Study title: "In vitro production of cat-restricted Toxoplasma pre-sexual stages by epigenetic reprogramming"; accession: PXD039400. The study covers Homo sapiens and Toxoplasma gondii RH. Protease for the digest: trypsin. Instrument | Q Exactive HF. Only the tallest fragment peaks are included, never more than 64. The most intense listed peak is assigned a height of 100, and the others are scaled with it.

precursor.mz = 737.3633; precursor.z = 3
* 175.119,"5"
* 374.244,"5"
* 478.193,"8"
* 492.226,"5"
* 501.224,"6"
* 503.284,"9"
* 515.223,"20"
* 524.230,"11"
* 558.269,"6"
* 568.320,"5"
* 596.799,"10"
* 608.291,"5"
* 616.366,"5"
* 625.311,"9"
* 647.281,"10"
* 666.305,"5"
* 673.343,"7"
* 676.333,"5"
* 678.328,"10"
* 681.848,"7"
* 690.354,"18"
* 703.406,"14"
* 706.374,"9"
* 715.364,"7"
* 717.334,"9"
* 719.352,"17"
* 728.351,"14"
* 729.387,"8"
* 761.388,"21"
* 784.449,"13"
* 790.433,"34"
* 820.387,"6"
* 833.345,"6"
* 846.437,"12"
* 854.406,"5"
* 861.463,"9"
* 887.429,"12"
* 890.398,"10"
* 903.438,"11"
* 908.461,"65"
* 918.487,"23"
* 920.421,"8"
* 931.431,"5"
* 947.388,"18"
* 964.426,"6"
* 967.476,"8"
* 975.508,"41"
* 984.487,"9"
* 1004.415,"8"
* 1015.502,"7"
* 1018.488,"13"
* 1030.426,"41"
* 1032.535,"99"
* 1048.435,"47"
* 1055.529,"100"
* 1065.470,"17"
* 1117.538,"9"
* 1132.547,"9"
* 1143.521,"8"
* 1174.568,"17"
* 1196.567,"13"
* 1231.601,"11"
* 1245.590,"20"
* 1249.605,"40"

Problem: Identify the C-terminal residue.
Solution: Lysine (K).

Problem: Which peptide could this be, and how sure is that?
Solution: QTEPAHADGGTLGGGASSLENLK, secure, 99%

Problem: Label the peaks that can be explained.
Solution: {"374.24": "y3", "503.28": "y4", "616.37": "y5", "703.41": "y6", "790.43": "y7", "861.46": "y8", "918.49": "y9", "975.51": "y10", "1032.54": "y11", "964.43": "b10", "1065.47": "b11", "854.41": "b19(2+)", "1015.50": "y11-NH3", "647.28": "b6-NH3", "717.33": "b7-H2O", "833.35": "b8-NH3", "947.39": "b10-NH3", "1048.44": "b11-NH3", "524.23": "b11-H2O(2+)", "666.31": "b15-H2O(2+)", "492.23": "PAHAD internal"}

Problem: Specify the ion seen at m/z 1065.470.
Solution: At m/z 1065.470 the ion is b11, which denotes the first 11 residues (QTEPAHADGGT), charge 1+.

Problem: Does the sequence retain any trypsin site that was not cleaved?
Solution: No.